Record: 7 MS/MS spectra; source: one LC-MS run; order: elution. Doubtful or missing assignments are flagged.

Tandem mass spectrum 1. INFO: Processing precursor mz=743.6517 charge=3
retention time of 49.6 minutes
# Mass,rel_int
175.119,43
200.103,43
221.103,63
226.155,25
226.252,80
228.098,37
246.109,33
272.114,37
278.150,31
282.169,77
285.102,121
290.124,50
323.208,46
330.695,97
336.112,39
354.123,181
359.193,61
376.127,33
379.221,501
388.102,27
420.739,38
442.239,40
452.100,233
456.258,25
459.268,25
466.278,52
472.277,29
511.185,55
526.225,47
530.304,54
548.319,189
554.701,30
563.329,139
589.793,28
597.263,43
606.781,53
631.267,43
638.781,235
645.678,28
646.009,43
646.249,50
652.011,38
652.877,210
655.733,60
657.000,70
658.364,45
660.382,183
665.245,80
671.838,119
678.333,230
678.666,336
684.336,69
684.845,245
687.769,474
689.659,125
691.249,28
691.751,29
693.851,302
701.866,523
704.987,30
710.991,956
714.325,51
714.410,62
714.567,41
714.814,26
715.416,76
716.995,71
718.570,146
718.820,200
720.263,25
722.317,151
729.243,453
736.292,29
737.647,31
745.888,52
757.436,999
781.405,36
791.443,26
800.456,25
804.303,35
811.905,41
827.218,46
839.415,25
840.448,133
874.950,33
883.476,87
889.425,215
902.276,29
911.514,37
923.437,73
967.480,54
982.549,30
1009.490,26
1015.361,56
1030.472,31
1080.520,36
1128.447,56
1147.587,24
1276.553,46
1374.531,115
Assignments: 175.12 is y1, 466.28 is y4, 563.33 is y5, 282.17 is y5^2, 660.38 is y6, 330.70 is y6^2, 757.44 is y7, 379.22 is y7^2, 1009.49 is y9, 1080.52 is y10, 701.87 is y13^2, 889.43 is y16^2, 285.10 is b2, 452.10 is b3, 827.22 is b6, 646.25 is b11^2, 420.74 is y8-98^2, 911.51 is y9-98, 456.26 is y9-98^2, 982.55 is y10-98, 652.88 is y13-98^2, 221.10 is b2-64, 354.12 is b3-98, 388.10 is b3-64, 729.24 is b6-98, 526.23 is b9-98^2, 597.26 is b11-98^2, 1374.53 is b12-98, 687.77 is b12-98^2, 736.29 is b13-98^2, 710.99 is precursor-98^3, 722.32 is precursor-64^3, 737.65 is precursor-18^3, 226.16 is int. PK, 323.21 is int. PPK, 376.13 is int. PPT(ph)
Possible peptides:
  HM(ox)S(ph)PPT(ph)PPKAAT(ph)PPPPPPR, probability 99%
Monoisotopic mass: 2227.9292 Da
From protein: Putative extensin (At2g46630, Q9ZNU3)
Position in protein: 100-118
Taxon: Arabidopsis thaliana

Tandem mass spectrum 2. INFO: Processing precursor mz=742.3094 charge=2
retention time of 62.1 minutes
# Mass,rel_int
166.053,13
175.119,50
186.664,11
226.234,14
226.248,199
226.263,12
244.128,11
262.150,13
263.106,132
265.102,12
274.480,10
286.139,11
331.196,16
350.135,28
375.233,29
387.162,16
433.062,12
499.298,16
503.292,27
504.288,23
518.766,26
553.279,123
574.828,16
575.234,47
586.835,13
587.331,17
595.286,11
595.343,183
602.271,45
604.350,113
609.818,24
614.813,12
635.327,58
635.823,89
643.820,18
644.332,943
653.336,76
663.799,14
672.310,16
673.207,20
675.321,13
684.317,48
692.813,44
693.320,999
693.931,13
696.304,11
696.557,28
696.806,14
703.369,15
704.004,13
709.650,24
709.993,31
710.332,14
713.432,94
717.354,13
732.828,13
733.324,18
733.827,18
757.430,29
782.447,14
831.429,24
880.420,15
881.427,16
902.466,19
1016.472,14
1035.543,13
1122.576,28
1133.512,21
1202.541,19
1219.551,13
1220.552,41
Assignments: 175.12 is y1, 262.15 is y2, 375.23 is y3, 503.29 is y4, 713.43 is y6, 880.42 is y7, 518.77 is y8^2, 602.27 is y9^2, 782.45 is y7-98, 553.28 is y9-98^2, 609.82 is y10-98^2, 673.21 is b5-98, 693.32 is precursor-98^2, 881.43 is y7 13C
Possible peptides:
  S(ph)LS(ph)RS(ph)PIQLSR, probability 98%
Monoisotopic mass: 1482.6034 Da

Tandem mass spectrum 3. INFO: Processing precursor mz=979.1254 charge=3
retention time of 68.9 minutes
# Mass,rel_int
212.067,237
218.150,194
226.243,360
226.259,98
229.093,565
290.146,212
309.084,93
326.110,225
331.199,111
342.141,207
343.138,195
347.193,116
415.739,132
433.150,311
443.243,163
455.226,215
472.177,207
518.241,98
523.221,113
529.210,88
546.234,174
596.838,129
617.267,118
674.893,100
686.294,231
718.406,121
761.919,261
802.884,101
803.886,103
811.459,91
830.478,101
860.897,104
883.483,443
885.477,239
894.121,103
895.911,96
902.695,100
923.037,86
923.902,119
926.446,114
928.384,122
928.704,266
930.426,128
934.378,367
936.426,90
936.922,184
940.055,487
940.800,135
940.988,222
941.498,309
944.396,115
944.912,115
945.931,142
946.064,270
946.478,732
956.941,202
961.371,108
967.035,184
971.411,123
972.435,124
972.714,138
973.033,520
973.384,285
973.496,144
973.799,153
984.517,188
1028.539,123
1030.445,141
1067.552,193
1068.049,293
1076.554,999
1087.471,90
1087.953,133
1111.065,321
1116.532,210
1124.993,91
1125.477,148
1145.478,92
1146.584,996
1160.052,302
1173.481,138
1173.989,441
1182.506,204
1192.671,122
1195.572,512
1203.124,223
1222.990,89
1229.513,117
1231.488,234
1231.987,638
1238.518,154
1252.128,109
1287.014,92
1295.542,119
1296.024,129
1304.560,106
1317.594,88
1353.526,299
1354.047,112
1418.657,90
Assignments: 885.48 is y9, 443.24 is y9^2, 1192.67 is y12, 596.84 is y12^2, 674.89 is y13^2, 718.41 is y14^2, 761.92 is y15^2, 811.46 is y16^2, 883.48 is y18^2, 940.99 is y19^2, 984.52 is y20^2, 1116.53 is y22^2, 1160.05 is y23^2, 1195.57 is y24^2, 1252.13 is y25^2, 433.15 is b4, 546.23 is b5, 617.27 is b6, 1067.55 is y22-98^2, 1111.07 is y23-98^2, 1146.58 is y24-98^2, 1203.12 is y25-98^2, 529.21 is b5-17, 686.29 is b7-18, 518.24 is a5, 946.48 is precursor-98^3, 941.50 is y19^2 13C, 1068.05 is y22-98^2 13C
Possible peptides:
  ASNC(cam)IASPS(ph)SN(deam)GSVSSRPPLPPATTTAAR, probability 90%
Monoisotopic mass: 2934.3543 Da

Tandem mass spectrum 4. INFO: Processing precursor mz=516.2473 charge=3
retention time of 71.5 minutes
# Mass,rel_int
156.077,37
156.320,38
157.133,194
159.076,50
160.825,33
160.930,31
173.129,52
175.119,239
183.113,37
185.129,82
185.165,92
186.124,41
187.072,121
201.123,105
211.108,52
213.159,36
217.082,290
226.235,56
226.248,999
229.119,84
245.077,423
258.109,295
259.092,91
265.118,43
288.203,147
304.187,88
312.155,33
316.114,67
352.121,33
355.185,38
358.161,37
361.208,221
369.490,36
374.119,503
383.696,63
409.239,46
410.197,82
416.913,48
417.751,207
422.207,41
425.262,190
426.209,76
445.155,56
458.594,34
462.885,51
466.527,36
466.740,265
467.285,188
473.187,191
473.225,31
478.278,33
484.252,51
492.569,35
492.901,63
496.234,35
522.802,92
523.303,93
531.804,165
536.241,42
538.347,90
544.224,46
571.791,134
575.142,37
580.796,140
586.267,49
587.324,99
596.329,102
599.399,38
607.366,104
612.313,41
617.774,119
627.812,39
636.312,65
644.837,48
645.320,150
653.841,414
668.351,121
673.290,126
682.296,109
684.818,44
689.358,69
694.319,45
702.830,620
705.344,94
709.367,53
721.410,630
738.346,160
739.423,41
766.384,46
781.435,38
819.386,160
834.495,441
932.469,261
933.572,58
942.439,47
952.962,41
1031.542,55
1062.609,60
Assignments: 175.12 is y1, 288.20 is y2, 425.26 is y3, 538.35 is y4, 705.34 is y5, 819.39 is y6, 410.20 is y6^2, 932.47 is y7, 466.74 is y7^2, 1031.54 is y8, 580.80 is y9^2, 645.32 is y10^2, 702.83 is y11^2, 738.35 is y12^2, 492.57 is y12^3, 258.11 is b3, 607.37 is y5-98, 304.19 is y5-98^2, 721.41 is y6-98, 361.21 is y6-98^2, 834.50 is y7-98, 417.75 is y7-98^2, 933.57 is y8-98, 467.29 is y8-98^2, 1062.61 is y9-98, 531.80 is y9-98^2, 571.79 is y9-18^2, 596.33 is y10-98^2, 636.31 is y10-18^2, 653.84 is y11-98^2, 694.32 is y11-17^2, 689.36 is y12-98^2, 159.08 is int. AD-28, 185.17 is int. VL-28, 187.07 is int. AD, 201.12 is int. EV-28, 211.11 is int. EV-18, 213.16 is int. VL, 217.08 is int. DE-28, 229.12 is int. EV, 245.08 is int. DE, 259.09 is int. EE, 316.11 is int. ADE, 358.16 is int. EEV, 374.12 is int. DEE, 445.16 is int. ADEE, 473.19 is int. DEEV
Possible peptides:
  AADEEVLNS(ph)LHIR, probability 99%
Monoisotopic mass: 1545.7188 Da

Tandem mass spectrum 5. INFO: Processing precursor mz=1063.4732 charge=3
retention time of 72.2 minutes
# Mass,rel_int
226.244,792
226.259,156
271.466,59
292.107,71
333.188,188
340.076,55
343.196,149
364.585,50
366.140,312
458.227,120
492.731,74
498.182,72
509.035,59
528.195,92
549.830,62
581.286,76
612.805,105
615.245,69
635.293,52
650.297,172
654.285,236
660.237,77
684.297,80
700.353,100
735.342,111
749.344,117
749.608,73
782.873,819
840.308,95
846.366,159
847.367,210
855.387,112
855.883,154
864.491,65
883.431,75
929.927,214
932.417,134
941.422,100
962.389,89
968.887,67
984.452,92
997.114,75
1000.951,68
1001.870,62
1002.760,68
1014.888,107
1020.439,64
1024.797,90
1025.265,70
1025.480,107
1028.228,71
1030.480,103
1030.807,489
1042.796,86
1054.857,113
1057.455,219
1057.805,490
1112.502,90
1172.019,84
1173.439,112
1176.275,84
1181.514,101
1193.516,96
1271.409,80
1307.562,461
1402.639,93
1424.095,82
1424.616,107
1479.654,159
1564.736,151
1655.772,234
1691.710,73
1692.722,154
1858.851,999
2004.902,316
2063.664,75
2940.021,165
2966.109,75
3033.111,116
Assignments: 333.19 is y3, 847.37 is y11, 962.39 is y12, 1307.56 is y15, 654.29 is y15^2, 1479.65 is y17, 1691.71 is y19, 846.37 is y19^2, 1030.48 is y23^2, 343.20 is b3, 458.23 is b4, 749.34 is b13^2, 855.39 is b15^2, 941.42 is b17^2, 1172.02 is y26-17^2, 684.30 is b12-17^2, 1692.72 is b15-17, 932.42 is b17-18^2, 1030.81 is precursor-98^3, 1057.46 is precursor-18^3, 1057.81 is precursor-17^3, 855.88 is b15^2 13C
Possible peptides:
  KVN(deam)DQY(ph)GRSPASLPDATPFTDGGGGGGGDTGR, probability 90%
Monoisotopic mass: 3187.3844 Da
From protein: AMP deaminase (AMPD, O80452)
Position in protein: 65-96
Taxon: Arabidopsis thaliana

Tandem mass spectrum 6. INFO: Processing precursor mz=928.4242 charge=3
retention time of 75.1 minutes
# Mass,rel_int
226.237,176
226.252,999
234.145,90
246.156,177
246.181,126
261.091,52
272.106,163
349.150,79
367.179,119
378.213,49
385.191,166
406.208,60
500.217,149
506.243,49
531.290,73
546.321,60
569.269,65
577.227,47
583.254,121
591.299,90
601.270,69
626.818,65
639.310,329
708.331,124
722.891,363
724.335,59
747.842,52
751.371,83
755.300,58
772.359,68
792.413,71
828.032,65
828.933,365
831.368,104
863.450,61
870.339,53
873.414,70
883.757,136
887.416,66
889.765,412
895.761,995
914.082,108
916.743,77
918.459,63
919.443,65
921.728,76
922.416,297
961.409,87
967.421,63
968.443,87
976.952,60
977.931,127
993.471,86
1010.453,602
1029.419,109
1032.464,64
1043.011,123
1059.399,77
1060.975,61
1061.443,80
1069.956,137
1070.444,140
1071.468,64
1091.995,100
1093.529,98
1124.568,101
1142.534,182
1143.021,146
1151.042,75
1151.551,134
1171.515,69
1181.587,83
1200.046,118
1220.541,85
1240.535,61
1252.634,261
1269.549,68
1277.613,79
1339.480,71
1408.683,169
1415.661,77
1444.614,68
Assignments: 246.16 is y2, 531.29 is y5, 751.37 is y7, 1010.45 is y10, 1277.61 is y13, 639.31 is y13^2, 922.42 is y19^2, 506.24 is b11^2, 1124.57 is b12, 1181.59 is b13, 591.30 is b13^2, 1252.63 is b14, 626.82 is b14^2, 887.42 is b19^2, 1269.55 is b27^2, 993.47 is b11-18, 1408.68 is b16-98, 895.76 is precursor-98^3
Possible peptides:
  EGASPSRPASALGAS(ph)SPGISGN(deam)GYGLDAR, probability 75%

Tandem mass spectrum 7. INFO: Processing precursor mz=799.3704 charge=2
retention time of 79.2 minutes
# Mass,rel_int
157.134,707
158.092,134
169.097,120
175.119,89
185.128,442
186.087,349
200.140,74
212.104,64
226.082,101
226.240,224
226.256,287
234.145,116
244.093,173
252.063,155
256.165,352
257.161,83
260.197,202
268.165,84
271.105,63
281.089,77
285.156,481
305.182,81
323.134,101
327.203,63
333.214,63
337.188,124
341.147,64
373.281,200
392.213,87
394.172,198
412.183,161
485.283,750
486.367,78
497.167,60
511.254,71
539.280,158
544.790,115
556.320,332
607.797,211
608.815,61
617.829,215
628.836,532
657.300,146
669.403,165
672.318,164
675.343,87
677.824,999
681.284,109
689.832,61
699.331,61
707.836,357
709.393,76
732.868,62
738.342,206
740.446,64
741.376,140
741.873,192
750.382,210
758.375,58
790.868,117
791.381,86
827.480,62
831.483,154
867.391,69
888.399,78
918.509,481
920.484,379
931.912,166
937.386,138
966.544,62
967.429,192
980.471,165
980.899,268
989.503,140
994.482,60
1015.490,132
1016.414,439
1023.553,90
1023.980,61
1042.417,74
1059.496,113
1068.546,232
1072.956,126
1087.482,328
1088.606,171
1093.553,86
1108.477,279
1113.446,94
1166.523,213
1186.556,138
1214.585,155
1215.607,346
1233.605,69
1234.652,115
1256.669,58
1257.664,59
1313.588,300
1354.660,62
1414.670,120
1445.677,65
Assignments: 175.12 is y1, 485.28 is y5, 556.32 is y6, 669.40 is y7, 740.45 is y8, 827.48 is y9, 994.48 is y10, 1166.52 is y12, 1313.59 is y13, 657.30 is y13^2, 186.09 is b2, 285.16 is b3, 1042.42 is b10, 1113.45 is b11, 1068.55 is y12-98, 1215.61 is y13-98, 1015.49 is b11-98, 158.09 is a2, 257.16 is a3, 750.38 is precursor-98^2, 790.87 is precursor-17^2, 212.10 is int. PGG, 256.17 is int. ALA
Possible peptides:
  NAVFGDS(ph)SALAPGGVR, probability 90%
  NAVFGDSS(ph)ALAPGGVR, probability 5%
The site of the modification is ambiguous.
Monoisotopic mass: 1596.7297 Da
Another precursor seems to contribute: ENPAVS(ph)PNGIFSSAK (2+), giving 244.09 is b2, 305.18 is y3, 341.15 is b3, 392.21 is y4, 412.18 is b4, 511.25 is b5, 539.28 is y5, 709.39 is y7, 920.48 is y9, 1087.48 is y10, 1186.56 is y11

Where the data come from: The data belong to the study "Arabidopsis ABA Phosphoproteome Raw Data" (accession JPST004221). The sample was obtained from Arabidopsis thaliana. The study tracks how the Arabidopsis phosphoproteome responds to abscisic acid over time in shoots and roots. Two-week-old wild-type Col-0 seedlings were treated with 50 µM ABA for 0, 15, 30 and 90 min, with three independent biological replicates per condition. Recorded for this sample: strain: Col-0; genotype: wild type; material: root; treatment: abscisic acid (ABA); dose: 50 µM; time: 0 min; extract: phosphopeptide enrichment (HAMMOC). The protease used was trypsin. Instrument: Q Exactive; fragmentation: HCD.